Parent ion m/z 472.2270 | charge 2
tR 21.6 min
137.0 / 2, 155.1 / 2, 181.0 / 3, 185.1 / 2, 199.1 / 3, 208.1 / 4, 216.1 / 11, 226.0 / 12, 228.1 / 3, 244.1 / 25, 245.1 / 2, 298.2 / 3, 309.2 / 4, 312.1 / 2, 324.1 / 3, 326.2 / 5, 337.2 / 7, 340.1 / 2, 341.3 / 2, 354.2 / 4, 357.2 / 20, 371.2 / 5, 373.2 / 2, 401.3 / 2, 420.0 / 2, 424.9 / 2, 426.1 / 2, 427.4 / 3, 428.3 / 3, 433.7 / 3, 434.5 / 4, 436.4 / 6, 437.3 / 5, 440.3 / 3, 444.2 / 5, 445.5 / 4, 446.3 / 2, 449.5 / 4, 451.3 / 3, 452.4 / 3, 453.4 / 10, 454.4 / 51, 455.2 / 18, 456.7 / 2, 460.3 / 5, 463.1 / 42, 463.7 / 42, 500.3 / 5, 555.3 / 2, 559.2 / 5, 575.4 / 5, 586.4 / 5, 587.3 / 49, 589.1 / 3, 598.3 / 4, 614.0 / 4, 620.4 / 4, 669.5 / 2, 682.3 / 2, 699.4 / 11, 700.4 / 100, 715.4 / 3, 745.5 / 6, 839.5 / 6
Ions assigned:
| m/z | ion |
|---|---|
| 155.1 | y1+ +K[Label:13C(6)15N(2)] |
| 371.2 | y3+ +SE |
| 500.3 | y4+ +E |
| 587.3 | y5+ +S |
| 700.4 | y6+ +L |
| 244.1 | b2+ +NE |
| 357.2 | b3+ +L |
| 444.2 | b4+ +S |
| 354.2 | y3-NH3+ |
| 226.0 | b2-H2O+ |
| 340.1 | b3-NH3+ |
| 426.1 | b4-H2O+ |
| 555.3 | b5-H2O+ |
| 216.1 | a2+ |
| 463.1 | precursor-H2O++ |
Assignment: NELSESEK[Label:13C(6)15N(2)], high, 99%
Molecular formula: C31[13C]6H62N8[15N]2O18
Precursor error: +0.9 ppm
Backbone bonds with an ion: 5 of 7
Source protein: ribonucleoside-diphosphate reductase (nrdF, A0A0H3K6R4)
Taxon: Staphylococcus aureus
Neutral mass: 942.439 Da
Residues the ladder does not order: N1-E2, S6-E7

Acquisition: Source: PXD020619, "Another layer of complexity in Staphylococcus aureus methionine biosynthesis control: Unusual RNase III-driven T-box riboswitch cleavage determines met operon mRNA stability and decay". Sample species: Staphylococcus aureus subsp. aureus str. Newman. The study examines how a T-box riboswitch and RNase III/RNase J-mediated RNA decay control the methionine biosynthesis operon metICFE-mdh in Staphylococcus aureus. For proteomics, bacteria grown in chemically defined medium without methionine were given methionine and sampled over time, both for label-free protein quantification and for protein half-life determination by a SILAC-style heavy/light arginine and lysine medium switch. Cleavage enzyme: trypsin. MS/MS fragmentation: CID. Fragment m/z values are accurate only to about 0.5.